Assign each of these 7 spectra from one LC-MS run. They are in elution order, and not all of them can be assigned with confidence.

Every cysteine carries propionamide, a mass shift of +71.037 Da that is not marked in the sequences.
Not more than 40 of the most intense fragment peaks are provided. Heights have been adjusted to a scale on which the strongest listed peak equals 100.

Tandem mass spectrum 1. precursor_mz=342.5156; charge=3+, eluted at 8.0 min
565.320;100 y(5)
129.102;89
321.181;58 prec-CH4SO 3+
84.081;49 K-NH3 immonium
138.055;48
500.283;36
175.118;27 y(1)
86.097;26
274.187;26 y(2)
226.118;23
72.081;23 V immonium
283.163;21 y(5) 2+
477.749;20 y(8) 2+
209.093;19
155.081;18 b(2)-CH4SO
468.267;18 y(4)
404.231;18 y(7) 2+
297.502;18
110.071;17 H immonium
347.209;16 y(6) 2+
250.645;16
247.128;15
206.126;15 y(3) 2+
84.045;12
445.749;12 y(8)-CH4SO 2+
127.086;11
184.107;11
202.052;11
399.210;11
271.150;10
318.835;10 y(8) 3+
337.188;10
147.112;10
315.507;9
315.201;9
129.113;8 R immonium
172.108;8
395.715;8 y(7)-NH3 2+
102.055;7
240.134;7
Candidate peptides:
- AM(ox)NKPGHVR, probability 0.99

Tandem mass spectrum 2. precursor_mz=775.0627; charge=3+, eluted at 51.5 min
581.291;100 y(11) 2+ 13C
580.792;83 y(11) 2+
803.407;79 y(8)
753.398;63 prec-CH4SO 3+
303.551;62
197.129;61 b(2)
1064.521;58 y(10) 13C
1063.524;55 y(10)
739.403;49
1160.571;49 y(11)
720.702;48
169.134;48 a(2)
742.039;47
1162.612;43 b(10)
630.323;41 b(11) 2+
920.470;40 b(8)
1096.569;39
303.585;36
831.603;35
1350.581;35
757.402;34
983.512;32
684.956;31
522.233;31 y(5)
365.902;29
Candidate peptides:
- VPVDWSHVNKPPYPALGGNM(ox)K picked at isotope +1, probability 0.90

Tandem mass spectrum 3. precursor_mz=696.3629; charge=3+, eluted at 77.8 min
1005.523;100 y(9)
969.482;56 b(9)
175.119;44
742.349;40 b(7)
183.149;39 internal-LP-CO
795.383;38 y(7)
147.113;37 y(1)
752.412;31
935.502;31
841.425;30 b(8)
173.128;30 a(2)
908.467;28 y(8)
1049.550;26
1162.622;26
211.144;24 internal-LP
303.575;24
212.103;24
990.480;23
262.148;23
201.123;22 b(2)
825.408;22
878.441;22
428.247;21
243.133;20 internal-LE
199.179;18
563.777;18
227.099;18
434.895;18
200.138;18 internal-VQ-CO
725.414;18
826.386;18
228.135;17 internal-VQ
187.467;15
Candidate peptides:
- LSHN(deam)AAFVQLPIGLESDFK, probability 0.80
- other, probability 0.20

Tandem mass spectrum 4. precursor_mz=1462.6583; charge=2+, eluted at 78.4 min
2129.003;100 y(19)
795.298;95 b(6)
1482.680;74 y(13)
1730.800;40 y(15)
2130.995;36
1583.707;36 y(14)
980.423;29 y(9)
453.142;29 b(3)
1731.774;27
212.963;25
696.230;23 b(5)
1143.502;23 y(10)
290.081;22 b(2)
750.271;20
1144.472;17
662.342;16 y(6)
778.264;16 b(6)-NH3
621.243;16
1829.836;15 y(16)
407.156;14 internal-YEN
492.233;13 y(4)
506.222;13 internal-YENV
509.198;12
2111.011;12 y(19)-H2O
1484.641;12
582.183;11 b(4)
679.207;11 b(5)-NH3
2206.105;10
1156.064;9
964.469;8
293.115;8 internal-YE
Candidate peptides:
- CDYENVPTTVFTPLEYGSCGLSEEK picked at isotope +1, probability 0.99

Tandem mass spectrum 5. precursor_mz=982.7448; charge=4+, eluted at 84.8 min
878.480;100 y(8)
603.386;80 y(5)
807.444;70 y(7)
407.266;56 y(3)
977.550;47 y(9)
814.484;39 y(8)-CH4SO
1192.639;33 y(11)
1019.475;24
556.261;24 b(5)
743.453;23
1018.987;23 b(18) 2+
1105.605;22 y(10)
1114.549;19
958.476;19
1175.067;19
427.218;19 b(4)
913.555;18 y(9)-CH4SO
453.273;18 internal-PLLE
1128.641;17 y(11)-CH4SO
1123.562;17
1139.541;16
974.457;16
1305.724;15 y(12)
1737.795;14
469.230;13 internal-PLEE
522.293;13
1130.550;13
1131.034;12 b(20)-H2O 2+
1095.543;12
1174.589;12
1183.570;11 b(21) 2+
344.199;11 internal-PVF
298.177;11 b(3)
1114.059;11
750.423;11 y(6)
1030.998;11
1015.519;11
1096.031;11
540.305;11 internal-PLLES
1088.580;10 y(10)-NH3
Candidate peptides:
- SPLEECAEGEPFH(ox)IVTPLLESWALSQVAGM(ox)PVFLK, probability 0.15
- SPLEECAEGEP(ox)FHIVTPLLESWALSQVAGM(ox)PVFLK, probability 0.10
- SPLEECAEGEPFHIVTP(ox)LLESWALSQVAGM(ox)PVFLK, probability 0.10
- other, probability 0.65

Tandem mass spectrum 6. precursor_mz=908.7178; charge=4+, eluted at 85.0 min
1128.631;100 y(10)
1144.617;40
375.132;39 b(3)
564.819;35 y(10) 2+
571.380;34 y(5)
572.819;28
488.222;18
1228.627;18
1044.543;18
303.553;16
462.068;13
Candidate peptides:
- MDQLSLEDMLAILRPSLTNM(ox)DVPTEVMPTIIK picked at isotope +1, probability 0.25
- MDQLSLEDM(ox)LAILRPSLTNMDVPTEVMPTIIK picked at isotope +1, probability 0.25
- MDQLSLEDMLAILRPSLTNMDVPTEVM(ox)PTIIK picked at isotope +1, probability 0.05
- other, probability 0.45

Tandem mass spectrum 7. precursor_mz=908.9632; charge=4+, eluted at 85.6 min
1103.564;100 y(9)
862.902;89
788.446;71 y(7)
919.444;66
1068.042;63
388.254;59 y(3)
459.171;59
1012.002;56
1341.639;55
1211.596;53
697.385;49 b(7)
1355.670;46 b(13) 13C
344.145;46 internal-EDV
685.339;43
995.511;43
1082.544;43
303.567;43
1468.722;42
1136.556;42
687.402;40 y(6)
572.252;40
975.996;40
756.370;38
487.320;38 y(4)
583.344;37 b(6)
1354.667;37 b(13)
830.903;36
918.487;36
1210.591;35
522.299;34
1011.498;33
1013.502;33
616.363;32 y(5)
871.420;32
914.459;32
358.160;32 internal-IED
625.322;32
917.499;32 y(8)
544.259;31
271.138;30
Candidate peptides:
- LIEGAVNPGDTCLIIEDVVSSGSSVWETAEVLQK picked at isotope +3, probability 0.90

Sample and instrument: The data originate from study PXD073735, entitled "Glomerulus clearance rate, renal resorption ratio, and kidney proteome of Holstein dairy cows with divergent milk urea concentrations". Species sampled: Bos taurus. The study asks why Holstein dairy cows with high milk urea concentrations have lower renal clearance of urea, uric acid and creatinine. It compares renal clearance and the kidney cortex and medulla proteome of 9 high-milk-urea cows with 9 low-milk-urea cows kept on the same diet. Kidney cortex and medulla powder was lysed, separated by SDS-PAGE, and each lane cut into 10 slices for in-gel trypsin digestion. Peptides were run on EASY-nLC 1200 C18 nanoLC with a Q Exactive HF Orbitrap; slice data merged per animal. Sample details: strain: German Holstein; material: kidney cortex and medulla; medium: total mixed ration, 15% crude protein. Protease used: trypsin. The instrument was Q Exactive HF.